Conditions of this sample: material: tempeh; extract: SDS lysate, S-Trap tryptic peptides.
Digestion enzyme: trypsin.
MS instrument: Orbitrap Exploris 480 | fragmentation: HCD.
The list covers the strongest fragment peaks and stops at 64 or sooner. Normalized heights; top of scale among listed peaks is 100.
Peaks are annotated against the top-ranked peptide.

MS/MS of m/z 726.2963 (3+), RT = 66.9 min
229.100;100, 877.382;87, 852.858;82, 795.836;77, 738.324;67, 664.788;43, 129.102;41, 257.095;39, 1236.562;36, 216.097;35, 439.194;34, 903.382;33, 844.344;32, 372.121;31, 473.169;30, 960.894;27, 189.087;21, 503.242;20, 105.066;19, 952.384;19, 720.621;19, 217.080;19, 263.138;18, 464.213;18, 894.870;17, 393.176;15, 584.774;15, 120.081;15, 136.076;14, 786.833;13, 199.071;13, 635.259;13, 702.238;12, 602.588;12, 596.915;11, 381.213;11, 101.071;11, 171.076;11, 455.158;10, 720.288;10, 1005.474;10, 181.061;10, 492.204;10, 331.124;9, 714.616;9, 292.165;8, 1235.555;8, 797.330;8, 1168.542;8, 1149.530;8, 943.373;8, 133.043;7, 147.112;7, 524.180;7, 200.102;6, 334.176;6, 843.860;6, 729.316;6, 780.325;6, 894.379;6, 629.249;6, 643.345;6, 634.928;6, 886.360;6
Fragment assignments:
ion	m/z
immonium F	120.081
immonium C(cam)	133.043
immonium Y	136.076
int DT-CO	189.087
int DT-H2O	199.071
int TN	216.097
int DT	217.080
a2	229.100
b2	257.095
int YK	292.165
int DTN	331.124
b3	372.121
y7^2	439.194
b4-H2O	455.158
b4	473.169
y4	492.204
y8^2	503.242
y9^2	584.774
y14^3	602.588
y10^2	664.788
b6	702.238
precursor-H2O^3	720.288
precursor-NH3^3	720.621
y11-H2O^2	729.316
y11^2	738.324
y6	780.325
y12-H2O^2	786.833
y12^2	795.836
y13-H2O^2	843.860
y13-NH3^2	844.344
y13^2	852.858
y7	877.382
y14-H2O^2	894.379
y14-NH3^2	894.870
y14^2	903.382
y15-NH3^2	952.384
y15^2	960.894
y8	1005.474
y9	1168.542
Best hit: C[+39.9949]LDTNDFC[+57.0215]YKPC[+57.0215]KSRDD
Probability correct: 75%
Precursor neutral mass: 2175.867 Da